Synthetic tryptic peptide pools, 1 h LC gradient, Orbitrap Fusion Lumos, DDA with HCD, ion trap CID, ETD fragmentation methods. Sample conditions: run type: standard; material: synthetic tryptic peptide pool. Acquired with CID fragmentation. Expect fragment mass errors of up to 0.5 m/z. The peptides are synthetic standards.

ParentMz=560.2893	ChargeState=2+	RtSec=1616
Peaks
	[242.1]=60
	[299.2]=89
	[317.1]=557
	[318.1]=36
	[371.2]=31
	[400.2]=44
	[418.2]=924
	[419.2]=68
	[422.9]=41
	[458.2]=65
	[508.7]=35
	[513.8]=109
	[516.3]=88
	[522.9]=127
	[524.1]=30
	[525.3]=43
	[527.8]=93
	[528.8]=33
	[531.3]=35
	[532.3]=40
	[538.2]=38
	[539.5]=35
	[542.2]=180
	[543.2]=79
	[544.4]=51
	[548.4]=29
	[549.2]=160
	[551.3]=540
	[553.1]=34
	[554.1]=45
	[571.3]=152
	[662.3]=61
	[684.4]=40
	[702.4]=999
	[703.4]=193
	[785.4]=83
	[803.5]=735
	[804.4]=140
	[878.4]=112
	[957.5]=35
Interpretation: LKESLMTPGSG
Est. probability: 99%
Modified residues: none | Calculated mass: 1118.5642 Da | Precursor error: -0.1 ppm | Bond coverage: 8 of 10 | Peptide ends: one end was not made by the enzyme
Peak annotations: 702.4: b(6); 418.2: y(5); 803.5: b(7); 317.1: y(4); 551.3: parent-H2O++; 703.4: b(6) iso1; 549.2: y(6); 571.3: b(5); 804.4: b(7) iso1; 522.9: b(10)++; 878.4: y(9); 513.8: b(10)-H2O++; 299.2: y(4)-H2O; 785.4: b(7)-H2O; 419.2: y(5) iso1; 458.2: b(4); 662.3: y(7); 242.1: b(2); 400.2: y(5)-H2O; 684.4: b(6)-H2O; 957.5: b(9); 531.3: y(6)-H2O; 371.2: b(3)